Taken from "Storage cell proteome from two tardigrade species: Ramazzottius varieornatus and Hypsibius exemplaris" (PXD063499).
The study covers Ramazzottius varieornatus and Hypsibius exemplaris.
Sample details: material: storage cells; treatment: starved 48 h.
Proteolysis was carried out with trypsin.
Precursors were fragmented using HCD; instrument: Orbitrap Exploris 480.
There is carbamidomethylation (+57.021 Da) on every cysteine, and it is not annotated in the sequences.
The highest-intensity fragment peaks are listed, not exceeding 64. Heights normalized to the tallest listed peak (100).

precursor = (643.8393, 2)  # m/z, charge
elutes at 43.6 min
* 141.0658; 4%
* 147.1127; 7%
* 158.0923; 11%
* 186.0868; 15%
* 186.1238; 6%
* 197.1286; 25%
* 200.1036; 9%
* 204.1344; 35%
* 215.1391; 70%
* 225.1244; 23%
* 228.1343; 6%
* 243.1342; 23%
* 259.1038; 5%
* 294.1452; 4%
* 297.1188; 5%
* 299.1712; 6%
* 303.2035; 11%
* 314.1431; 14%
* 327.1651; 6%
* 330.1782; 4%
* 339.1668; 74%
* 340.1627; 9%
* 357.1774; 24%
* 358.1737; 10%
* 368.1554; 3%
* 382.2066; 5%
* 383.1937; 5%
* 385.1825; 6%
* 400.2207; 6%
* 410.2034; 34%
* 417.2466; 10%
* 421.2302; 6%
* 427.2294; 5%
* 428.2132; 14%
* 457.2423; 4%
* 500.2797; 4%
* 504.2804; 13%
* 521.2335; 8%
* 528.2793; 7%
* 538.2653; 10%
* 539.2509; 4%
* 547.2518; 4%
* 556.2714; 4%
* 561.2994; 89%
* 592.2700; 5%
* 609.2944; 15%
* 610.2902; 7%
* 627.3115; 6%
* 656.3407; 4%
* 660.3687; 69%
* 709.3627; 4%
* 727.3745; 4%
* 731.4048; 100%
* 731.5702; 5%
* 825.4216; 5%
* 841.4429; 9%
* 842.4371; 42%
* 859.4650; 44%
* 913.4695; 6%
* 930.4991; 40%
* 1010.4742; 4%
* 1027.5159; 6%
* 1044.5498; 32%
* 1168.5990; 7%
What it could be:
#1 ELNAQAVGSNVGK	high, 99%
Modifications: none
Molecular formula: C53H91N17O20
Error: +1.1 ppm
Share of listed intensity explained: 86%
Cleavages seen: 11 of 12
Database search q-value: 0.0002
Organism: Ramazzottius varieornatus
Neutral mass: 1285.664 Da
Order taken from the database: E1-L2
Peak labels: y1 = 147.1127, internal NA-CO = 158.0923, internal NA = 186.0868, y2-H2O = 186.1238, internal AQ = 200.1036, y2 = 204.1344, a2 = 215.1391, b2-H2O = 225.1244, internal LN = 228.1343, b2 = 243.1342, internal GSN = 259.1038, internal LNA = 299.1712, y3 = 303.2035, b3-H2O = 339.1668, b3 = 357.1774, internal VGSN = 358.1737, internal NAQA = 385.1825, y4-NH3 = 400.2207, b4-H2O = 410.2034, y4 = 417.2466, y9-H2O 2+ = 421.2302, internal LNAQ = 427.2294, b4 = 428.2132, y10-NH3 2+ = 457.2423, y5 = 504.2804, a5 = 528.2793, b5-H2O = 538.2653, b5-NH3 = 539.2509, b5 = 556.2714, y6 = 561.2994, b6-H2O = 609.2944, b6-NH3 = 610.2902, b6 = 627.3115, y7 = 660.3687, y8 = 731.4048, y9-NH3 = 842.4371, y9 = 859.4650, y10-NH3 = 913.4695, y10 = 930.4991, y11-NH3 = 1027.5159, y11 = 1044.5498